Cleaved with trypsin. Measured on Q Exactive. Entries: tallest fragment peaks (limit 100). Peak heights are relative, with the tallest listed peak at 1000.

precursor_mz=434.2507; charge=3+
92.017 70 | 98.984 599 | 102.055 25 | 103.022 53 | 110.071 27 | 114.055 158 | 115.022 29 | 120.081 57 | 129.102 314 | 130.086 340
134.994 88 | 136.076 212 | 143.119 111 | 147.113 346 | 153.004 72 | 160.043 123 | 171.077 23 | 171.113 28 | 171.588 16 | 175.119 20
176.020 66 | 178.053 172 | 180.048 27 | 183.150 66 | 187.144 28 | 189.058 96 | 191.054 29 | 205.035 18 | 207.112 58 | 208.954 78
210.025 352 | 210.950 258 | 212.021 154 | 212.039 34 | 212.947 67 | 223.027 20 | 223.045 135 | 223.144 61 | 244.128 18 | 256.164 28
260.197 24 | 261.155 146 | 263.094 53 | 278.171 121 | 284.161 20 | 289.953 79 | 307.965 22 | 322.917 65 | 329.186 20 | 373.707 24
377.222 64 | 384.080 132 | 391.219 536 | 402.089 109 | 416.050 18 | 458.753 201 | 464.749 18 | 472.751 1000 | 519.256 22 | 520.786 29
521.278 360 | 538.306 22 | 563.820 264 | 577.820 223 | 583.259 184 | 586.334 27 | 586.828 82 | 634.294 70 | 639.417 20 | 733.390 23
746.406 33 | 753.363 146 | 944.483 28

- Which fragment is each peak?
  147.113 [y1 +K]; 260.197 [y2 +L]; 746.406 [y6]; 373.707 [y6 2+]; 278.171 [b4 2+]; 391.219 [b6 2+ +PE]; 472.751 [b7 2+ +Y]; 521.278 [b8 2+ +P]; 577.820 [b9 2+ +L]; 129.102 [y1-H2O]; 130.086 [y1-NH3]; 563.820 [y9-H2O 2+]; 538.306 [b4-NH3]; 102.055 [immonium E]; 136.076 [immonium Y]

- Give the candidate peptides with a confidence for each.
  * RRLEPEYPLK (confidence 0.98)

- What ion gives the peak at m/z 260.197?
  The peak at m/z 260.197 comes from y2, that is, the last 2 residues (LK), charge 1+.

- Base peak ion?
  The peak at m/z 472.751 is the ion b7 2+, which here means the first 7 residues (RRLEPEY), charge 2+.

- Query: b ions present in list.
  b4, b6, b7, b8 and b9.

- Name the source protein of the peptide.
  BAG family molecular chaperone regulator 7 (BAG7, Q9LVA0), residues 81 to 90 (other genes whose proteins hold it: 3).